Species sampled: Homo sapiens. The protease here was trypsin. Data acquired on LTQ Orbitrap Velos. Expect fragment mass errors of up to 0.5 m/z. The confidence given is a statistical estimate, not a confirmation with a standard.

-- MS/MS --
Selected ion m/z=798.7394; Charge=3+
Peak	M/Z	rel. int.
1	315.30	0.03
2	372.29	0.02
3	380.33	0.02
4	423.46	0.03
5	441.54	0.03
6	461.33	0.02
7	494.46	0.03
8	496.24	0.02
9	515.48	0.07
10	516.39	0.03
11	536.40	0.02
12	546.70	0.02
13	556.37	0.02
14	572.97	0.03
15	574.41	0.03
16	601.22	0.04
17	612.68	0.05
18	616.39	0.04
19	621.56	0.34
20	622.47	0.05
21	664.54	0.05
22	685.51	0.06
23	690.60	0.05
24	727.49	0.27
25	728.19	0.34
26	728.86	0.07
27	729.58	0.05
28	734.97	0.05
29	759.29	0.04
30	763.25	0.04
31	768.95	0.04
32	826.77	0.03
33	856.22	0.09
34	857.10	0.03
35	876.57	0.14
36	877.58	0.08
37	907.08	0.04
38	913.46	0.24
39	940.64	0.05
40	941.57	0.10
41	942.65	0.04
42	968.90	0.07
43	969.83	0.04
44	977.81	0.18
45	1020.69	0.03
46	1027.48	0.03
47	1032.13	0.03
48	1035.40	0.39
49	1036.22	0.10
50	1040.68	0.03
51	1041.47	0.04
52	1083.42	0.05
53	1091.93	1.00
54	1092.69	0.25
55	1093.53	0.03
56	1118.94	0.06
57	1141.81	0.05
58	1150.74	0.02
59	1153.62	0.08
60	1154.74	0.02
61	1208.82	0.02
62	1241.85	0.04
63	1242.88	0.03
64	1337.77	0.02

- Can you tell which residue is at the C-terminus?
  Lysine (K).

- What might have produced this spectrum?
  #1 LVLDENEQPDPSGKELDTVPAK [very strong]

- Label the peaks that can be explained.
  y3 = 315.30, y5 = 515.48, y11 2+ = 572.97, y12 = 1241.85, y12 2+ = 621.56, y14 2+ = 727.49, y16 2+ = 856.22, y18 2+ = 977.81, y19 2+ = 1035.40, y20 2+ = 1091.93, b4 = 441.54, b8 = 941.57, b10 = 1153.62, b12 = 1337.77, b17 2+ = 940.64, y5 isotope = 516.39, b8 isotope = 942.65, b10 isotope = 1154.74, y12 isotope = 1242.88